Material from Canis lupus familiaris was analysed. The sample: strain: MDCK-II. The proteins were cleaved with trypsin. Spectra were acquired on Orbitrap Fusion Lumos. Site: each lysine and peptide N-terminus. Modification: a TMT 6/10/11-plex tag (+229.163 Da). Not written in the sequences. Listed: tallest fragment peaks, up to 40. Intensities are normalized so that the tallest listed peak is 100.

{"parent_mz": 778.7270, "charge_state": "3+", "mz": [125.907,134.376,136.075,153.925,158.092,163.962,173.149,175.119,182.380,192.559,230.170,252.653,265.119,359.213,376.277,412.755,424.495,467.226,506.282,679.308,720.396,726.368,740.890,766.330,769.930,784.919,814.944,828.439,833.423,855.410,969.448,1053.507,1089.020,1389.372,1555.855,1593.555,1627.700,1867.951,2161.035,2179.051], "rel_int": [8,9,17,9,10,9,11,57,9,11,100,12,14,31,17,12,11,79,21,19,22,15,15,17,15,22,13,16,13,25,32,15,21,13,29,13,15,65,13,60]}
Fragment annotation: 175.12 y1 +R, 467.23 y3 +YE, 679.31 y5 +PD, 766.33 y6 +S, 833.42 y12++, 359.21 b1 +E, 506.28 b2 +F, 726.37 b4 +YG, 855.41 b5 +E, 969.45 b6 +N, 720.40 b8++ +IK, 784.92 b9++ +E, 828.44 b10++ +S, 1867.95 b12 +PD, 158.09 y1-NH3, 136.08 immonium Y, 230.17 whole tag
ID: EFYGENIKESPDYER, probability 0.99
Chemical formula: C99[13C]8H158N22[15N]2O34
Theoretical neutral mass: 2333.1581 Da
Mass error: +0.4 ppm
Order not fixed by the main ion series: I7-K8, P11-D12, Y13-E14